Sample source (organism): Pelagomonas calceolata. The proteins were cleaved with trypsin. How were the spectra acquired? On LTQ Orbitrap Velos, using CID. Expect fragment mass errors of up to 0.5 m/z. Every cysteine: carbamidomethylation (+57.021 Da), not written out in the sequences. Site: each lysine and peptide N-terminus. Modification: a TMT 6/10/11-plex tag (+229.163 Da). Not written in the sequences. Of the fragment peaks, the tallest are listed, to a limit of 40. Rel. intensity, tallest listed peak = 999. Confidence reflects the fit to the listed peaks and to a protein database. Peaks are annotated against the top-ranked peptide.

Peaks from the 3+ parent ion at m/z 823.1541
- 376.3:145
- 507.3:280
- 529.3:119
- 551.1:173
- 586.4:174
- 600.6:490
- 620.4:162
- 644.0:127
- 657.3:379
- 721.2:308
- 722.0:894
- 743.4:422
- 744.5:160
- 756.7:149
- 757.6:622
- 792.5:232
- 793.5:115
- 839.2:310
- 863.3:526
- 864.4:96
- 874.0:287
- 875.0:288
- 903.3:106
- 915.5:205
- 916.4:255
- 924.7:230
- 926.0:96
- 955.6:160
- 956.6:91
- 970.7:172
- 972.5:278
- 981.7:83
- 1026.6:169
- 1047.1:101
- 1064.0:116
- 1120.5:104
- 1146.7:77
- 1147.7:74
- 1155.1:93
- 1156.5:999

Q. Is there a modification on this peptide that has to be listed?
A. No, nothing to report.

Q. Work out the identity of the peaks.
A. 376.3 (y1); 507.3 (y2); 529.3 (b3); 551.1 (b6^2+); 600.6 (b7^2+); 620.4 (y3); 657.3 (b8^2+); 721.2 (b9^2+); 743.4 (b5); 744.5 (b5 M+1); 792.5 (y5); 793.5 (y5 M+1); 863.3 (y11^2+); 874.0 (b12^2+); 915.5 (b13-H2O^2+); 924.7 (b13^2+); 955.6 (y6); 956.6 (y6 M+1); 1026.6 (y7); 1047.1 (b15^2+)

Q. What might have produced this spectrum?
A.
* LGEVDKVIEAYATLMK (99%)

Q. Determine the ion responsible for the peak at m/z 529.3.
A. m/z 529.3 is identified as b3, representing the first 3 residues (LGE), charge 1+.